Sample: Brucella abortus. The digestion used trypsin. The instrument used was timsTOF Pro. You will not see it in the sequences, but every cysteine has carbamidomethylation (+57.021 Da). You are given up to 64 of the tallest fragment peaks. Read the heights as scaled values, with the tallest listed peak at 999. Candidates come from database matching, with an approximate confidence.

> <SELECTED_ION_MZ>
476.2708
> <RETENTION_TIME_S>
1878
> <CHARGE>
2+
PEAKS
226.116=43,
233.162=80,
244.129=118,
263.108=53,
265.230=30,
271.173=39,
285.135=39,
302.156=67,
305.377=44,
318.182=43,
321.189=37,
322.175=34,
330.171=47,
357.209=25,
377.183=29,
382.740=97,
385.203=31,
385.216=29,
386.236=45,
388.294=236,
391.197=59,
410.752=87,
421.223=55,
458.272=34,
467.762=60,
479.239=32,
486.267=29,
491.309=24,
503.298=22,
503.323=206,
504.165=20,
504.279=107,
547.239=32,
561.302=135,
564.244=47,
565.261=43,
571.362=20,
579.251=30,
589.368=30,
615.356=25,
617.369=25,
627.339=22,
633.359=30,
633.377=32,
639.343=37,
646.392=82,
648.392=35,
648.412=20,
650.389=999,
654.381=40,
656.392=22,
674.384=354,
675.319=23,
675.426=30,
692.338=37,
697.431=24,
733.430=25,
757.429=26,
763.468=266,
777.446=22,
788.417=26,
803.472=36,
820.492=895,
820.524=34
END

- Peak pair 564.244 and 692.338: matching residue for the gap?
  A difference of 128.094 is observed; it matches lysine (K), residue mass 128.095.

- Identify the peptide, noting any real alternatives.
  MGIFDKIK [secure, 99%]

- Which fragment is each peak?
  244.129	internal DK
302.156	b3
318.182	internal GIF
388.294	y3
391.197	internal FDK
410.752	y7^2+
467.762	parent-NH3^2+
503.323	y4
564.244	b5
633.359	y5-NH3
650.389	y5
675.319	b6-NH3
692.338	b6
763.468	y6
788.417	b7-NH3
803.472	y7-NH3
820.492	y7

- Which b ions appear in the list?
  b3, b5 and b6.

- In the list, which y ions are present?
  y3, y4, y5, y6 and y7.